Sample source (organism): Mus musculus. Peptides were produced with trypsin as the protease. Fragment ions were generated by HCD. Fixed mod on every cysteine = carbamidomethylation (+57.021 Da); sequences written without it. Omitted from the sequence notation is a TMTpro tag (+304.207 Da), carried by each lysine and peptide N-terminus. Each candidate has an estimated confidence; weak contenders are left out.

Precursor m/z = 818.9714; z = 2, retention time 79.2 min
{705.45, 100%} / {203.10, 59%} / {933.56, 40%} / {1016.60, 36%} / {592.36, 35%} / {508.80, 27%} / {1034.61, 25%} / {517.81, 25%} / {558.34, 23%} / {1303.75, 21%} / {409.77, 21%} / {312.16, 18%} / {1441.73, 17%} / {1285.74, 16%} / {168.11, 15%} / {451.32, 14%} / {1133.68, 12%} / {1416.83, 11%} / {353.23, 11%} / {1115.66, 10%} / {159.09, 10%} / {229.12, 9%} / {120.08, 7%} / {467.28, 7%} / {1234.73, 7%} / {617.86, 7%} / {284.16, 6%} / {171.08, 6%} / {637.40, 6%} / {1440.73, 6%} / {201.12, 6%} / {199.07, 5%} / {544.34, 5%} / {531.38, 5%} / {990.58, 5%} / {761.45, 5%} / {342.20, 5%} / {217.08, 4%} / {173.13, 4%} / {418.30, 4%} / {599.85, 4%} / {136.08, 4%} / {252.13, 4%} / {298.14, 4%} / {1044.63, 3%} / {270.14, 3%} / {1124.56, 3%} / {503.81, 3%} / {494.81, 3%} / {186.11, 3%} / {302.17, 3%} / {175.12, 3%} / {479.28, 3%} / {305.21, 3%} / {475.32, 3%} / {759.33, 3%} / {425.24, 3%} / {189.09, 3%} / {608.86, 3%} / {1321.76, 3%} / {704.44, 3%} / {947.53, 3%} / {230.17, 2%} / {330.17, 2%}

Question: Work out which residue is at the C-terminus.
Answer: Serine [S].

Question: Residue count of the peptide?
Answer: Residue count: 13.

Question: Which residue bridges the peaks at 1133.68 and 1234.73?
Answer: A difference of 101.05 is observed; it matches threonine (T), residue mass 101.05.

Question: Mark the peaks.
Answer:
203.10  y(2)+
479.28  b(2)+
592.36  b(3)+
705.45  b(4)+
933.56  b(6)+
1034.61  b(7)+
1133.68  b(8)+
1234.73  b(9)+
1321.76  b(10)+
1016.60  b(7)-H2O+
1115.66  b(8)-H2O+
1303.75  b(10)-H2O+
1416.83  b(11)-H2O+
171.08  internal-TS-H2O
173.13  internal-SL-CO
189.09  internal-TS
199.07  internal-DT-H2O
201.12  internal-SL
217.08  internal-DT
229.12  internal-LD
284.16  internal-TVT-H2O
302.17  internal-TVT
312.16  internal-LDT-H2O
330.17  internal-LDT
342.20  internal-LLD
305.21  cleaved tag

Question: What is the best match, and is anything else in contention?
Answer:
- SSLLLDTVTSIPS: high

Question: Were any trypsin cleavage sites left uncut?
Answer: No missed cleavages.

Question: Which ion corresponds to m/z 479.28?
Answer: m/z 479.28: b(2)+, the first 2 residues (SS), charge 1+.

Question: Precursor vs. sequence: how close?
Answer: A theoretical m/z of 818.9701 puts the error at +1.6 ppm.

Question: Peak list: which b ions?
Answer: b2, b3, b4, b6, b7, b8, b9 and b10.